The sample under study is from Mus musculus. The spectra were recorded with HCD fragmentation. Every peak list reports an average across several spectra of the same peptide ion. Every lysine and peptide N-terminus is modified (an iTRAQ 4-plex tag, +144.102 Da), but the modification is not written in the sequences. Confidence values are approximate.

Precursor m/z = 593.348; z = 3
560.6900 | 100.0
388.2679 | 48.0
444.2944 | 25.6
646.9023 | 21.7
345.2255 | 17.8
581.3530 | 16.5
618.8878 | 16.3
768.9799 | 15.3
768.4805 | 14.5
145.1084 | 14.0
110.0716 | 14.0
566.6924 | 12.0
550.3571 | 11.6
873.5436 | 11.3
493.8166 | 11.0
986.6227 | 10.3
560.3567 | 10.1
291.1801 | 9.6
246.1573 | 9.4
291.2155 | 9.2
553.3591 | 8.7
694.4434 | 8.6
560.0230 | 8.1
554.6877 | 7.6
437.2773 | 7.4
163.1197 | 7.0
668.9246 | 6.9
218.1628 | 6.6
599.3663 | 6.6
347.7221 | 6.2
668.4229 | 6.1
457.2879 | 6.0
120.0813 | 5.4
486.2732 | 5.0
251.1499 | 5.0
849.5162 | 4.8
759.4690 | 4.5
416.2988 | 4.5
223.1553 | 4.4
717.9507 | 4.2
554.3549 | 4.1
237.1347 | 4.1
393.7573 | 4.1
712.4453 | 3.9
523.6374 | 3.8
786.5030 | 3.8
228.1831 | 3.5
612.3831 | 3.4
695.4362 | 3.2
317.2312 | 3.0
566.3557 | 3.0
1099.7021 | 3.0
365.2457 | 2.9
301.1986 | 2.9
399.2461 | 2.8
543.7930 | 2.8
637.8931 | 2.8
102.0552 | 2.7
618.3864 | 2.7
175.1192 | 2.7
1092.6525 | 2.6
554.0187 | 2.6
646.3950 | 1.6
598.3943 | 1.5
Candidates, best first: {"TVVHLLSGKS(ph)PK": 0.99}
Modifications: phosphorylation on S10
Formula: C69[13C]9H137N19[15N]3O22P
Calculated monoisotopic mass: 1777.0228 Da
Matched intensity: 75%
Bonds covered: 7 of 11
Organism: Mus musculus
Order taken from the database: L6-S10
Ion assignments:
560.6900	precursor-H3PO4^3
388.2679	y2
444.2944	b3
646.9023	b10-H3PO4^2
345.2255	b2
581.3530	b4
618.8878	y9-H3PO4^2
145.1084	whole tag
110.0716	immonium H
550.3571	y8-H3PO4^2
873.5436	y6-H3PO4
493.8166	y7-H3PO4^2
986.6227	y7-H3PO4
291.1801	b4^2
246.1573	b1
291.2155	y1
553.3591	a4
694.4434	b5
437.2773	y6-H3PO4^2
668.9246	y10-H3PO4^2+i
218.1628	a1
347.7221	b5^2
668.4229	y10-H3PO4^2
457.2879	y3-H3PO4
251.1499	int(HL)
416.2988	a3
223.1553	int(HL-CO)
717.9507	y11-H3PO4^2
554.3549	a4+i
237.1347	int(VH)
393.7573	y5-H3PO4^2
786.5030	y5-H3PO4
695.4362	b5+i
317.2312	a2
1099.7021	y8-H3PO4
365.2457	y4-H3PO4^2